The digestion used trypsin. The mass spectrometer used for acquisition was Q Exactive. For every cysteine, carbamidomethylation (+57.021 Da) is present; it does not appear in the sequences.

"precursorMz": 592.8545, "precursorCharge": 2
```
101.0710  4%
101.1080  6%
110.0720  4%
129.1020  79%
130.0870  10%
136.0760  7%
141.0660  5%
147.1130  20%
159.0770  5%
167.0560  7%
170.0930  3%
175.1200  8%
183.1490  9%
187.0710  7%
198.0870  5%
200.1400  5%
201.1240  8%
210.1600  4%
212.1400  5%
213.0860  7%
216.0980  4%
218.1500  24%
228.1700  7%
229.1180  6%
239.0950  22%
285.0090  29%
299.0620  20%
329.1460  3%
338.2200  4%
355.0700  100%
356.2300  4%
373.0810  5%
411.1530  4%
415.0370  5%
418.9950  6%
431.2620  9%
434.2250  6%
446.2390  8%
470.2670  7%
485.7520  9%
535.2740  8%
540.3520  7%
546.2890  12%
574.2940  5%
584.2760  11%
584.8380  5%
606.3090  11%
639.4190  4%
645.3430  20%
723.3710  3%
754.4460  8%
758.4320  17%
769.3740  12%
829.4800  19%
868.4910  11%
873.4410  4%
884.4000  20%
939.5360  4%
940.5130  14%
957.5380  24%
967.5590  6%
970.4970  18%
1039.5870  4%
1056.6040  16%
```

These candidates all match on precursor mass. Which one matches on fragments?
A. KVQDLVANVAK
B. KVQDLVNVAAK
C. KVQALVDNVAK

Candidate C. Matching b and y ions: 11 for A, 8 for B and 14 for C.

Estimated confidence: very strong
Fragment matches: 147.1130 -> y1; 218.1500 -> y2; 431.2620 -> y4; 546.2890 -> y5; 829.4800 -> y8; 957.5380 -> y9; 1056.6040 -> y10; 228.1700 -> b2; 356.2300 -> b3; 540.3520 -> b5; 639.4190 -> b6; 754.4460 -> b7; 868.4910 -> b8; 967.5590 -> b9; 129.1020 -> y1-H2O; 130.0870 -> y1-NH3; 200.1400 -> y2-H2O; 201.1240 -> y2-NH3; 939.5360 -> y9-H2O; 940.5130 -> y9-NH3; 470.2670 -> y9-H2O^2; 1039.5870 -> y10-NH3; 210.1600 -> b2-H2O; 338.2200 -> b3-H2O; 101.1080 -> a1; 329.1460 -> int VDN; 101.0710 -> imm Q